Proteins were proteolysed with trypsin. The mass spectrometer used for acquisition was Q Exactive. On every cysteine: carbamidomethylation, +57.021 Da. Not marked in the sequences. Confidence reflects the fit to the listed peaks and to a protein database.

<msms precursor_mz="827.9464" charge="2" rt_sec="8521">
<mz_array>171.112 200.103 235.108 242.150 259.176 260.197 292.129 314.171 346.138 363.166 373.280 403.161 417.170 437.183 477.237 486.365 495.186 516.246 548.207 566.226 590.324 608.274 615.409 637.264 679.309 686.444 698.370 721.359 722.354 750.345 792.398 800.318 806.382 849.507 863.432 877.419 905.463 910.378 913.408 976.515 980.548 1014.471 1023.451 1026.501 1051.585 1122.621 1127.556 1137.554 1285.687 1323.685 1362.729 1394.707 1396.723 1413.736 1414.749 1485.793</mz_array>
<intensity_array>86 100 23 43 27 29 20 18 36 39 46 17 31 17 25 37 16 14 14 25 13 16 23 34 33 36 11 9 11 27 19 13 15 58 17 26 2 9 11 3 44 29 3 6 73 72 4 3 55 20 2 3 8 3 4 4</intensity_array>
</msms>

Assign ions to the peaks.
{"y2": 260.197, "y3": 373.280, "y4": 486.365, "y5": 615.409, "y6": 686.444, "y7": 849.507, "y8": 980.548, "y9": 1051.585, "y10": 1122.621, "y11": 1285.687, "y12": 1413.736, "b2": 171.112, "b3": 242.150, "b8": 806.382, "y12-NH3": 1396.723, "y12-H2O^2": 698.370, "b5-NH3": 516.246, "b10-NH3": 1023.451, "internal AQ": 200.103, "internal YA": 235.108, "internal QY": 292.129, "internal AEI": 314.171, "internal AQY": 363.166, "internal YAAM": 437.183, "internal YAEI": 477.237, "internal MYAE": 495.186, "y12 isotope": 1414.749}

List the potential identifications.
GIAQYAAMYAEILLK (secure, 99%)
Apparently also in the isolation window: WLILNTQQPDGIFNEFAPVIHAEMTGNVR (4+, m/z 828.42): y8 877.419, y9 1014.471, y10 1127.556, y12 1323.685